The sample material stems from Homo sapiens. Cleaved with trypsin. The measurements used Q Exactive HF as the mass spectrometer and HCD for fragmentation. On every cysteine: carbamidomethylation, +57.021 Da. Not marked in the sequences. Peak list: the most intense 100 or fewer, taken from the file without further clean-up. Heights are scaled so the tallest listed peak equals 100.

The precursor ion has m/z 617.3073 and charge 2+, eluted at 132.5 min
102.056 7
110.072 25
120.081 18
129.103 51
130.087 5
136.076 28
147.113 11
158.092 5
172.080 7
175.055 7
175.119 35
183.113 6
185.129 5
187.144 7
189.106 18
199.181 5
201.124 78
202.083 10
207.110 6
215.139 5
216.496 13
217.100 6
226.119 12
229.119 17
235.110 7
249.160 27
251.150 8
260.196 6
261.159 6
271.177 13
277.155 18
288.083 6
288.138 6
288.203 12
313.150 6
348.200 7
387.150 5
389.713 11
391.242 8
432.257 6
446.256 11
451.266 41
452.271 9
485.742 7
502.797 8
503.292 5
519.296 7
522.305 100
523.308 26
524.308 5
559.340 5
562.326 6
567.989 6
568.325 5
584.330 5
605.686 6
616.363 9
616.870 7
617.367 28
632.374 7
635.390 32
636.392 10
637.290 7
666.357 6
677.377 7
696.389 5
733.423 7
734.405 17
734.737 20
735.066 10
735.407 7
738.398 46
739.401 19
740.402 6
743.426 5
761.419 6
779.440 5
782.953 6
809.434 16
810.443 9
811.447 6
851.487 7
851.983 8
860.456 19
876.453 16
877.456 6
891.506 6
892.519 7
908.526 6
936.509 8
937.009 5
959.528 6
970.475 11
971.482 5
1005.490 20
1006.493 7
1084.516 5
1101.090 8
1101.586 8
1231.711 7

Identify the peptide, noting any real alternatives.
DLEDEIQMLK
Confidence: secure, 99%
Not ruled out: none

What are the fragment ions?
102.06 (imm(E)); 129.10 (y1-H2O); 130.09 (y1-NH3); 147.11 (y1); 201.12 (a2); 229.12 (b2); 260.20 (y2); 391.24 (y3); 519.30 (y4); 632.37 (y5); 761.42 (y6); 876.45 (y7); 877.46 (y7 13C); 1005.49 (y8); 1006.49 (y8 13C)
Likely also present: ATGILLYGLASR (2+), giving 175.12 (y1); 503.29 (y5); 666.36 (y6); 779.44 (y7); 892.52 (y8)